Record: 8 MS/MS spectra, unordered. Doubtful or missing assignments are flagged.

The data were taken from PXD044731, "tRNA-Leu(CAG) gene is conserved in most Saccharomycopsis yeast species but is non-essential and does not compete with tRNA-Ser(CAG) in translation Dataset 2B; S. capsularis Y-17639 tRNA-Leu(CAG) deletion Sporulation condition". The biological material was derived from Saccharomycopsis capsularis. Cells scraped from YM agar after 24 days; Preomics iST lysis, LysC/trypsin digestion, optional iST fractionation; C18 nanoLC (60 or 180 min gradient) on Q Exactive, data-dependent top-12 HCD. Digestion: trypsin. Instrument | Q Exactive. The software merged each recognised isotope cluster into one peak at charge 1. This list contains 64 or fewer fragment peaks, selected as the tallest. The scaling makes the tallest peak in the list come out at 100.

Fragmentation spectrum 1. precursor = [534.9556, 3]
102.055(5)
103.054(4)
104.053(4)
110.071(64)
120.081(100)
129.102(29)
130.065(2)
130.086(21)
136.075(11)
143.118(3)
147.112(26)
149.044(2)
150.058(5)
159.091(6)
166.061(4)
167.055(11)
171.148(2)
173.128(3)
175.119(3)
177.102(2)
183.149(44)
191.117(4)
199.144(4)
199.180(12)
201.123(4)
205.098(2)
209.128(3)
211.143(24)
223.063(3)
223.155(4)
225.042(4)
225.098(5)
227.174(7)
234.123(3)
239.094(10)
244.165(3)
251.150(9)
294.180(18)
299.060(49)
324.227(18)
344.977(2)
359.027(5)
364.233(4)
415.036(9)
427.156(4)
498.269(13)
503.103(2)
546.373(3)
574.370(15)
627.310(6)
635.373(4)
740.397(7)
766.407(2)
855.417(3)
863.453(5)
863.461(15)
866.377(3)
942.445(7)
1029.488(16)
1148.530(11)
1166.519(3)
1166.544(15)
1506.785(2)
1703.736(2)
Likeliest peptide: PLIIHSSDIEGFFK
ID confidence: confident, 99%
Close rivals: none found
Share of listed intensity explained: 73% | Order not fixed by the main ion series: P1-L2, G11-F12
Labelled peaks:
102.055(5) immonium E
103.054(4) n/a
104.053(4) n/a
110.071(64) immonium H
120.081(100) immonium F
129.102(29) y1-H2O
130.065(2) n/a
130.086(21) y1-NH3
136.075(11) n/a
143.118(3) n/a
147.112(26) y1
149.044(2) n/a
150.058(5) n/a
159.091(6) n/a
166.061(4) n/a
167.055(11) n/a
171.148(2) n/a
173.128(3) n/a
175.119(3) n/a
177.102(2) internal GF-CO
183.149(44) a2
191.117(4) n/a
199.144(4) n/a
199.180(12) internal LI-CO
201.123(4) n/a
205.098(2) internal GF
209.128(3) n/a
211.143(24) b2
223.063(3) n/a
223.155(4) internal IH-CO
225.042(4) n/a
225.098(5) internal HS
227.174(7) internal LI
234.123(3) n/a
239.094(10) n/a
244.165(3) n/a
251.150(9) internal IH
294.180(18) y2
299.060(49) n/a
324.227(18) b3
344.977(2) n/a
359.027(5) n/a
364.233(4) internal IIH
415.036(9) n/a
427.156(4) internal HSSD
498.269(13) y4
503.103(2) n/a
546.373(3) a5
574.370(15) b5
627.310(6) y5
635.373(4) n/a
740.397(7) y6
766.407(2) n/a
855.417(3) y7
863.453(5) n/a
863.461(15) b8
866.377(3) n/a
942.445(7) y8
1029.488(16) y9
1148.530(11) y10-H2O
1166.519(3) n/a
1166.544(15) y10
1506.785(2) n/a
1703.736(2) n/a

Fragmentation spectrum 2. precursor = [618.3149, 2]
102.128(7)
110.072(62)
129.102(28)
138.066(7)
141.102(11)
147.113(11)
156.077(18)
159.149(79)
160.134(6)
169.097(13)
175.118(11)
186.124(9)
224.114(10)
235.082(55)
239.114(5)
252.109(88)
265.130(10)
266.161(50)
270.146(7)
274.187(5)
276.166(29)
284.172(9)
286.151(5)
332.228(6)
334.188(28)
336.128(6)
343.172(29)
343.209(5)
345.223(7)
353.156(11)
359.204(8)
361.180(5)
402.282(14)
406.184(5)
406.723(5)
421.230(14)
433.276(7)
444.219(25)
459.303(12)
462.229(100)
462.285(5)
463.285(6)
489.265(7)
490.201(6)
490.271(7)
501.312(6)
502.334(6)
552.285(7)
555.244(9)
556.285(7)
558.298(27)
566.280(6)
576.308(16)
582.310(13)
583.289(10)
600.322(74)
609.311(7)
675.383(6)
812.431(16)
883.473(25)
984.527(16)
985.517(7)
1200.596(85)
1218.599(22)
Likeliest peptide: NHTAHNQTK[Carbamidomethyl]K
ID confidence: fairly confident, 90%
Close rivals: none found
Share of listed intensity explained: 30% | Order not fixed by the main ion series: N1-H2, N6-Q7
Labelled peaks:
102.128(7) n/a
110.072(62) immonium H
129.102(28) y1-H2O
138.066(7) n/a
141.102(11) n/a
147.113(11) y1
156.077(18) n/a
159.149(79) n/a
160.134(6) n/a
169.097(13) n/a
175.118(11) n/a
186.124(9) n/a
224.114(10) a2
235.082(55) b2-NH3
239.114(5) n/a
252.109(88) b2
265.130(10) n/a
266.161(50) n/a
270.146(7) n/a
274.187(5) n/a
276.166(29) n/a
284.172(9) n/a
286.151(5) n/a
332.228(6) y2
334.188(28) n/a
336.128(6) b3-NH3
343.172(29) n/a
343.209(5) n/a
345.223(7) n/a
353.156(11) b3
359.204(8) n/a
361.180(5) n/a
402.282(14) n/a
406.184(5) b4-H2O
406.723(5) y6^2
421.230(14) n/a
433.276(7) y3
444.219(25) n/a
459.303(12) n/a
462.229(100) n/a
462.285(5) n/a
463.285(6) n/a
489.265(7) n/a
490.201(6) n/a
490.271(7) n/a
501.312(6) n/a
502.334(6) n/a
552.285(7) y9-H2O^2
555.244(9) n/a
556.285(7) n/a
558.298(27) n/a
566.280(6) n/a
576.308(16) n/a
582.310(13) n/a
583.289(10) n/a
600.322(74) n/a
609.311(7) prec-H2O^2
675.383(6) y5
812.431(16) y6
883.473(25) y7
984.527(16) y8
985.517(7) n/a
1200.596(85) n/a
1218.599(22) n/a

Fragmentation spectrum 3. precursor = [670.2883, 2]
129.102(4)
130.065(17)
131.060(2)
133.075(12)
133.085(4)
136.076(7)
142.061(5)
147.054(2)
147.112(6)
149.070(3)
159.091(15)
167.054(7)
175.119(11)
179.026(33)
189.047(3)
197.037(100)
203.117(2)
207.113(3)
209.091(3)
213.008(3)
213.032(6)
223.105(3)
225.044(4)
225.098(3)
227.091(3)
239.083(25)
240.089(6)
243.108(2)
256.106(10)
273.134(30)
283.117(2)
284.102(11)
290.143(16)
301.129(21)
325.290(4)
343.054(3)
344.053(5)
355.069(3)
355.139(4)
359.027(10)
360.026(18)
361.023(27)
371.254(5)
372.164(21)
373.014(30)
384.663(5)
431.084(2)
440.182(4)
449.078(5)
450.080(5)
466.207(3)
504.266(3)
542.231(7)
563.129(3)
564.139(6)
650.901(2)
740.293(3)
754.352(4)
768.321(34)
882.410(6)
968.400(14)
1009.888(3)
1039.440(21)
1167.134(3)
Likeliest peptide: NWAAEPEHDDR
ID confidence: confident, 99%
Close rivals: none found
Share of listed intensity explained: 33% | Order not fixed by the main ion series: N1-W2, A4-E5, P6-E7, H8-D9
Labelled peaks:
129.102(4) n/a
130.065(17) n/a
131.060(2) n/a
133.075(12) n/a
133.085(4) n/a
136.076(7) n/a
142.061(5) n/a
147.054(2) n/a
147.112(6) n/a
149.070(3) n/a
159.091(15) immonium W
167.054(7) n/a
175.119(11) y1
179.026(33) n/a
189.047(3) n/a
197.037(100) n/a
203.117(2) n/a
207.113(3) n/a
209.091(3) n/a
213.008(3) n/a
213.032(6) n/a
223.105(3) n/a
225.044(4) n/a
225.098(3) n/a
227.091(3) n/a
239.083(25) n/a
240.089(6) n/a
243.108(2) n/a
256.106(10) n/a
273.134(30) a2
283.117(2) b2-H2O
284.102(11) b2-NH3
290.143(16) y2
301.129(21) b2
325.290(4) n/a
343.054(3) n/a
344.053(5) n/a
355.069(3) n/a
355.139(4) b3-NH3
359.027(10) n/a
360.026(18) n/a
361.023(27) n/a
371.254(5) n/a
372.164(21) b3
373.014(30) n/a
384.663(5) y6^2
431.084(2) n/a
440.182(4) y7-H2O^2
449.078(5) n/a
450.080(5) n/a
466.207(3) n/a
504.266(3) n/a
542.231(7) y4
563.129(3) n/a
564.139(6) n/a
650.901(2) n/a
740.293(3) n/a
754.352(4) n/a
768.321(34) y6
882.410(6) n/a
968.400(14) y8
1009.888(3) n/a
1039.440(21) y9
1167.134(3) n/a

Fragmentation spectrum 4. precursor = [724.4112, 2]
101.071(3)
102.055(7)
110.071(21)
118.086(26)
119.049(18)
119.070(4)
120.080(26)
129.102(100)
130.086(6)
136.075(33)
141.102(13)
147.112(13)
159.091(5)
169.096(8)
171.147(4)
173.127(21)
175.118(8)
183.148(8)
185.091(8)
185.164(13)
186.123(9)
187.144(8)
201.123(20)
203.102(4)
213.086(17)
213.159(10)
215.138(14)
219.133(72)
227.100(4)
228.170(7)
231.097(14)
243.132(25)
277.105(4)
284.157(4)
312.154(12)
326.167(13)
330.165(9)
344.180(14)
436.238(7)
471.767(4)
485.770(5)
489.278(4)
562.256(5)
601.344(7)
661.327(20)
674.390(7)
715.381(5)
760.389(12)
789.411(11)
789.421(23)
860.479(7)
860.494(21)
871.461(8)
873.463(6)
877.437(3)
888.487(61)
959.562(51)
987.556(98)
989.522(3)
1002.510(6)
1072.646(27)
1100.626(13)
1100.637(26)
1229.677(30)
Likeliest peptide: KVGGFK[Carbamidomethyl]DVVLETV
ID confidence: leaning, 75%
Close rivals: none found
Labelled peaks:
101.071(3) n/a
102.055(7) immonium E
110.071(21) n/a
118.086(26) y1
119.049(18) n/a
119.070(4) n/a
120.080(26) immonium F
129.102(100) n/a
130.086(6) n/a
136.075(33) n/a
141.102(13) n/a
147.112(13) n/a
159.091(5) n/a
169.096(8) n/a
171.147(4) n/a
173.127(21) n/a
175.118(8) n/a
183.148(8) n/a
185.091(8) n/a
185.164(13) internal VL-CO
186.123(9) n/a
187.144(8) n/a
201.123(20) y2-H2O
203.102(4) internal ET-CO
213.086(17) internal ET-H2O
213.159(10) internal VL
215.138(14) internal LE-CO
219.133(72) y2
227.100(4) n/a
228.170(7) b2
231.097(14) internal ET
243.132(25) internal LE
277.105(4) n/a
284.157(4) n/a
312.154(12) n/a
326.167(13) internal LET-H2O
330.165(9) y3-H2O
344.180(14) internal LET
436.238(7) b8-NH3^2
471.767(4) n/a
485.770(5) b9-NH3^2
489.278(4) b5
562.256(5) n/a
601.344(7) n/a
661.327(20) n/a
674.390(7) b6
715.381(5) n/a
760.389(12) n/a
789.411(11) n/a
789.421(23) b7
860.479(7) n/a
860.494(21) a8
871.461(8) b8-NH3
873.463(6) n/a
877.437(3) n/a
888.487(61) b8
959.562(51) a9
987.556(98) b9
989.522(3) n/a
1002.510(6) n/a
1072.646(27) a10
1100.626(13) n/a
1100.637(26) b10
1229.677(30) b11

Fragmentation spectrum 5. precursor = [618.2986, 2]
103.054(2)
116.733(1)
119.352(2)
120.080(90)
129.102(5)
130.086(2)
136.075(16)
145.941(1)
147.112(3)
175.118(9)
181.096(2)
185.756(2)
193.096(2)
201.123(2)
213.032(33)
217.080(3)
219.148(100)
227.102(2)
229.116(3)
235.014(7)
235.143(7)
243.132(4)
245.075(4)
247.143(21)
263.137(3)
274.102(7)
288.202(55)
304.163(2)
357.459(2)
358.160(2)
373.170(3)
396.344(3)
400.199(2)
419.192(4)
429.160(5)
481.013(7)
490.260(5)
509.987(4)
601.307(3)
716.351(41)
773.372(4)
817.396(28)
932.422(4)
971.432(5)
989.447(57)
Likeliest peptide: FVGDTPESDIR
ID confidence: confident, 99%
Close rivals: none found
Share of listed intensity explained: 79% | Order not fixed by the main ion series: F1-V2, P6-E7, S8-D9
Labelled peaks:
103.054(2) n/a
116.733(1) n/a
119.352(2) n/a
120.080(90) immonium F
129.102(5) n/a
130.086(2) n/a
136.075(16) n/a
145.941(1) n/a
147.112(3) n/a
175.118(9) y1
181.096(2) n/a
185.756(2) n/a
193.096(2) n/a
201.123(2) internal DI-CO
213.032(33) n/a
217.080(3) internal DT
219.148(100) a2
227.102(2) internal PE
229.116(3) internal DI
235.014(7) n/a
235.143(7) n/a
243.132(4) n/a
245.075(4) n/a
247.143(21) b2
263.137(3) n/a
274.102(7) internal GDT
288.202(55) y2
304.163(2) b3
357.459(2) n/a
358.160(2) n/a
373.170(3) internal VGDT
396.344(3) n/a
400.199(2) y7-H2O^2
419.192(4) b4
429.160(5) internal PESD
481.013(7) n/a
490.260(5) y4
509.987(4) n/a
601.307(3) n/a
716.351(41) y6
773.372(4) n/a
817.396(28) y7
932.422(4) y8
971.432(5) y9-H2O
989.447(57) y9

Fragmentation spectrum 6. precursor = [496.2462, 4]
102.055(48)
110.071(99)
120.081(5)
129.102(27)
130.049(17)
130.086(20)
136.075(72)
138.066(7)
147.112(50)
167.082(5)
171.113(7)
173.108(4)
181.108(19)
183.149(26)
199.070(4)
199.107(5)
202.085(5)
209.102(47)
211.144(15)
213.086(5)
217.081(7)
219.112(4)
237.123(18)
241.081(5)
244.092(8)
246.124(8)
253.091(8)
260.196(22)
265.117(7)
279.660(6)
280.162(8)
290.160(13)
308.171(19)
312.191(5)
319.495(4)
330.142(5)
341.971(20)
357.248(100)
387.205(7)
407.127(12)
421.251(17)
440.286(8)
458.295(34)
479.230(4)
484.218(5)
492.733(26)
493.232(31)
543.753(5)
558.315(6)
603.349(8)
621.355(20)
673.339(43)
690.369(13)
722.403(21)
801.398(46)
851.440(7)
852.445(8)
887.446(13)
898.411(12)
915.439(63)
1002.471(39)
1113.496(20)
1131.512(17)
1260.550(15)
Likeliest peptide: unknown

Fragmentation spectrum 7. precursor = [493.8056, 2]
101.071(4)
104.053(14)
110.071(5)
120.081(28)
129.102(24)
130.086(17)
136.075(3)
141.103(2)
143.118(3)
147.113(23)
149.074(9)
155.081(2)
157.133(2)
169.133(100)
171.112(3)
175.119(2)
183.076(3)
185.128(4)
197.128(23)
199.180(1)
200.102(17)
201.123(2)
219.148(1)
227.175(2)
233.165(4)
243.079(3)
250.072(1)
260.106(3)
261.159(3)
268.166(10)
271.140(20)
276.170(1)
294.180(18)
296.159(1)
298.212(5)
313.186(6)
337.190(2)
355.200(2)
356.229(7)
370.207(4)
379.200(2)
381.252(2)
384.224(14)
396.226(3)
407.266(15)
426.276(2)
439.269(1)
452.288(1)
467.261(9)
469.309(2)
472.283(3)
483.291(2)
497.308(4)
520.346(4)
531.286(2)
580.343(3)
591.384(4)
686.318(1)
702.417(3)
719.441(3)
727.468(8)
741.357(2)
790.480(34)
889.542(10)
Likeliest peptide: PVAQALLFK
ID confidence: confident, 99%
Close rivals: none found
Share of listed intensity explained: 82% | Order not fixed by the main ion series: none
Labelled peaks:
101.071(4) immonium Q
104.053(14) n/a
110.071(5) n/a
120.081(28) immonium F
129.102(24) y1-H2O
130.086(17) y1-NH3
136.075(3) n/a
141.103(2) n/a
143.118(3) internal VA-CO
147.113(23) y1
149.074(9) n/a
155.081(2) n/a
157.133(2) internal AL-CO
169.133(100) a2
171.112(3) internal VA
175.119(2) n/a
183.076(3) n/a
185.128(4) internal AL
197.128(23) b2
199.180(1) internal LL-CO
200.102(17) internal AQ
201.123(2) n/a
219.148(1) n/a
227.175(2) internal LL
233.165(4) internal LF-CO
243.079(3) n/a
250.072(1) n/a
260.106(3) n/a
261.159(3) internal LF
268.166(10) b3
271.140(20) internal AQA
276.170(1) y2-H2O
294.180(18) y2
296.159(1) n/a
298.212(5) internal ALL
313.186(6) internal QAL
337.190(2) n/a
355.200(2) n/a
356.229(7) n/a
370.207(4) internal VAQA
379.200(2) b4-NH3
381.252(2) n/a
384.224(14) internal AQAL
396.226(3) b4
407.266(15) y3
426.276(2) n/a
439.269(1) a5
452.288(1) n/a
467.261(9) b5
469.309(2) n/a
472.283(3) n/a
483.291(2) n/a
497.308(4) n/a
520.346(4) y4
531.286(2) n/a
580.343(3) b6
591.384(4) y5
686.318(1) n/a
702.417(3) y6-NH3
719.441(3) y6
727.468(8) n/a
741.357(2) n/a
790.480(34) y7
889.542(10) y8

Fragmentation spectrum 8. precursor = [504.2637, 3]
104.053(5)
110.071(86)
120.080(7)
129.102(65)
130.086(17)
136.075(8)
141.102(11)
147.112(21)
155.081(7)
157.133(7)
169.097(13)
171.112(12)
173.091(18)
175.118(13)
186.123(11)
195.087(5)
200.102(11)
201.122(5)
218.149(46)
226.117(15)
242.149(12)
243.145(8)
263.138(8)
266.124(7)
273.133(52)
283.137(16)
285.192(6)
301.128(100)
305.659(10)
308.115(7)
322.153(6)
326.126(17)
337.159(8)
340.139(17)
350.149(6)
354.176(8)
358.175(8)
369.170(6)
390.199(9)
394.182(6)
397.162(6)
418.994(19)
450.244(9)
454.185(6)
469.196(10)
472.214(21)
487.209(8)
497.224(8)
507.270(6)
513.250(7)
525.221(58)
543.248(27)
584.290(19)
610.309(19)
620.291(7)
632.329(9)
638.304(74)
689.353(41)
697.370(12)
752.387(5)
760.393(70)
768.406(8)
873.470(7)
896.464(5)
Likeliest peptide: MGHAGAIIAGGK[Carbamidomethyl]GDAK
ID confidence: leaning, 70%
Close rivals: none found
Labelled peaks:
104.053(5) immonium M
110.071(86) immonium H
120.080(7) n/a
129.102(65) y1-H2O
130.086(17) y1-NH3
136.075(8) n/a
141.102(11) n/a
147.112(21) y1
155.081(7) n/a
157.133(7) n/a
169.097(13) n/a
171.112(12) n/a
173.091(18) n/a
175.118(13) n/a
186.123(11) n/a
195.087(5) internal GH
200.102(11) internal AGA
201.122(5) y2-NH3
218.149(46) y2
226.117(15) n/a
242.149(12) internal GAI
243.145(8) internal GK[Carbamidomethyl]
263.138(8) n/a
266.124(7) internal GHA
273.133(52) n/a
283.137(16) n/a
285.192(6) n/a
301.128(100) n/a
305.659(10) n/a
308.115(7) b3-H2O
322.153(6) n/a
326.126(17) b3
337.159(8) internal HAGA
340.139(17) n/a
350.149(6) n/a
354.176(8) n/a
358.175(8) n/a
369.170(6) a4
390.199(9) y4
394.182(6) n/a
397.162(6) b4
418.994(19) n/a
450.244(9) n/a
454.185(6) b5
469.196(10) n/a
472.214(21) n/a
487.209(8) n/a
497.224(8) a6
507.270(6) n/a
513.250(7) n/a
525.221(58) b6
543.248(27) n/a
584.290(19) n/a
610.309(19) a7
620.291(7) b7-H2O
632.329(9) y6
638.304(74) b7
689.353(41) y7
697.370(12) n/a
752.387(5) n/a
760.393(70) y8
768.406(8) n/a
873.470(7) y9
896.464(5) n/a